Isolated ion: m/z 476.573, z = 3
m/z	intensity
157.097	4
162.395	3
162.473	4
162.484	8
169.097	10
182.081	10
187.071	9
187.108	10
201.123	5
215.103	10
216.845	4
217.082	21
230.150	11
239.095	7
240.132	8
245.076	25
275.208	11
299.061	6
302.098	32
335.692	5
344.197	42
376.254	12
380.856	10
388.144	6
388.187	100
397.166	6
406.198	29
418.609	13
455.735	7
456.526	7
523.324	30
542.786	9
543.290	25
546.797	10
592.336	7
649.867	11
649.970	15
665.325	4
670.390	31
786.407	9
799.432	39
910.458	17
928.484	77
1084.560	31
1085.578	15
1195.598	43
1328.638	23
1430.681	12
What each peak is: 275.21 (y2) | 376.25 (y3) | 523.32 (y4) | 670.39 (y5) | 799.43 (y6) | 928.48 (y7) | 1084.56 (y9) | 542.79 (y9(2+)) | 1328.64 (y11) | 215.10 (b2) | 910.46 (y7-H2O) | 455.74 (y7-H2O(2+)) | 1195.60 (y10-H2O) | 187.11 (a2) | 157.10 (internal-GV) | 187.07 (internal-EG) | 217.08 (internal-DE-CO) | 230.15 (internal-TK) | 245.08 (internal-DE) | 302.10 (internal-DEG)
Peptide candidates: {"VDEGVEEFFTKK": "very strong"}
Modifications: none | Monoisotopic mass: 1426.6980 Da | Backbone bonds with an ion: 9 of 11

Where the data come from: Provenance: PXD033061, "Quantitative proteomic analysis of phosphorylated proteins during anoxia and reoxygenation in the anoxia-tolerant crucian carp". This one is from Carassius carassius. Recorded for this sample: material: brain; extract: phosphopeptides (TiO2 enrichment). Peptides were produced with trypsin as the protease. The instrument was Q Exactive.